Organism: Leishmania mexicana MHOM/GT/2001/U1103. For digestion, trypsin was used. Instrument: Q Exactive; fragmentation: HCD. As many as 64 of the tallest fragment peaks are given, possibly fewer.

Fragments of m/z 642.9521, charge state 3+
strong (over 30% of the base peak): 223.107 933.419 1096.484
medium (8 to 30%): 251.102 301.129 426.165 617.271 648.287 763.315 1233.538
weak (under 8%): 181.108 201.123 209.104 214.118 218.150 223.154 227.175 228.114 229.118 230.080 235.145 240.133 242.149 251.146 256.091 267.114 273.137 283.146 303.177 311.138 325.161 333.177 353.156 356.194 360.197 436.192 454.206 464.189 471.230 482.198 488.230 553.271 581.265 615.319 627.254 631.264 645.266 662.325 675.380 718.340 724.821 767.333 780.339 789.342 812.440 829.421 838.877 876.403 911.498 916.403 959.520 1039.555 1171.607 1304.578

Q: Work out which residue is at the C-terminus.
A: The residue is arginine (R).

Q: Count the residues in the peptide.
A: Length: 18 residues.

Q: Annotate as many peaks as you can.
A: y3 = 303.18; y4 = 360.20; y6 = 648.29; y7 = 763.32; y8 = 876.40; y9 = 933.42; y10 = 1096.48; y11 = 1233.54; y11++ = 617.27; y12 = 1304.58; y14++ = 724.82; y15++ = 789.34; y16++ = 838.88; b2 = 251.10; y5-NH3 = 471.23; y6-NH3 = 631.26; y15-H2O++ = 780.34; a2 = 223.11; int(AH-CO) = 181.11; int(VE-CO) = 201.12; int(AH) = 209.10; int(VE) = 229.12; int(HY) = 301.13; int(GSAH) = 353.16

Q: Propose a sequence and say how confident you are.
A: SYVEGSAHYGLDC(cam)QGGAR - secure, 99%